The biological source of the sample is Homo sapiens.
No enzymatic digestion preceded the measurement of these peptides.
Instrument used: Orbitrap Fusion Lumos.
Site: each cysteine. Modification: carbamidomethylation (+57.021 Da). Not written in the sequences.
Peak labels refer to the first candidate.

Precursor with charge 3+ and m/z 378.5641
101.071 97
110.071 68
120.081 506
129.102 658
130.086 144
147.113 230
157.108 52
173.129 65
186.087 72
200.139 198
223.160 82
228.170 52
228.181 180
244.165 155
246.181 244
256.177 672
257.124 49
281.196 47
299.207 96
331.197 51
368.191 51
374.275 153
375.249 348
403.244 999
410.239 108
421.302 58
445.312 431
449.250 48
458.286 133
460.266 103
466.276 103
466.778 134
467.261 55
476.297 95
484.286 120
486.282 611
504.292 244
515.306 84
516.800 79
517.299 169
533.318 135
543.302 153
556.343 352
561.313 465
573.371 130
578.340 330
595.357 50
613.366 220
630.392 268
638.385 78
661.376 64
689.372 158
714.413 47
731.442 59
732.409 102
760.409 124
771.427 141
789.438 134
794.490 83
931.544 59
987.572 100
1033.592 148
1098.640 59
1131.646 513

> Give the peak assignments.
147.113 (y1 +K), 246.181 (y2 +V), 374.275 (y3 +K), 445.312 (y4 +A), 223.160 (y4++), 573.371 (y5 +Q), 630.392 (y6 +G), 731.442 (y7 +T), 256.177 (b2 +RV), 403.244 (b3 +F), 504.292 (b4 +T), 561.313 (b5 +G), 689.372 (b6 +Q), 760.409 (b7 +A), 987.572 (b9 +KV), 129.102 (y1-H2O), 130.086 (y1-NH3), 228.170 (y2-H2O), 556.343 (y5-NH3), 613.366 (y6-NH3), 714.413 (y7-NH3), 120.081 (b2-NH3++), 486.282 (b4-H2O), 543.302 (b5-H2O), 228.181 (a2), 375.249 (a3), 476.297 (a4), 533.318 (a5), 661.376 (a6), 732.409 (a7), 186.087 (internal GQ), 200.139 (internal AK), 257.124 (internal GQA), 299.207 (internal AKV), 101.071 (immonium Q)

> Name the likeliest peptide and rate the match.
#1 RVFTGQAKVK | 0.99